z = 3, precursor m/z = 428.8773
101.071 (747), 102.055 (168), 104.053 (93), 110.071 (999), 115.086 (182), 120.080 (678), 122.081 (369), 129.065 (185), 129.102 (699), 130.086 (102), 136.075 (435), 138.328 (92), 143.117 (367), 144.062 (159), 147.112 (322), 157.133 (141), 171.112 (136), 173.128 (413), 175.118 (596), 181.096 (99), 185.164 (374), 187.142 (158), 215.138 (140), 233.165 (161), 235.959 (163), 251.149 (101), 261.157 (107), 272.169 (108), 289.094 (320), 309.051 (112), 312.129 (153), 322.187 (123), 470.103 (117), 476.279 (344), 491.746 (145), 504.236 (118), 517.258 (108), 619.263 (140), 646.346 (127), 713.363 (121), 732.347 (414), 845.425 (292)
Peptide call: GASSHLLDEAER
Probability: 0.98
Molecular formula: C52H85N17O21
Precursor mass error: -0.4 ppm
Neutral mass: 1283.610 Da
Peak annotations: 110.071 imm(H); 101.071 a2; 175.118 y1; 732.347 y6; 845.425 y7; 129.065 b2; 102.055 imm(E); 312.129 int. SSH; 491.746 y8(2+); 619.263 y5; 504.236 y4

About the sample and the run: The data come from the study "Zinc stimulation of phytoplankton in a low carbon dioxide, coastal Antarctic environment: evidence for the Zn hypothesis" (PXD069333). Conditions of this sample: organism: marine phytoplankton community (marine metagenome); material: seawater particulate biomass on GFF filter; setting: coastal Antarctic surface ocean, shipboard incubation; treatment: iron + zinc. Peptides were produced with trypsin as the protease. Note that the instrument was Orbitrap Fusion.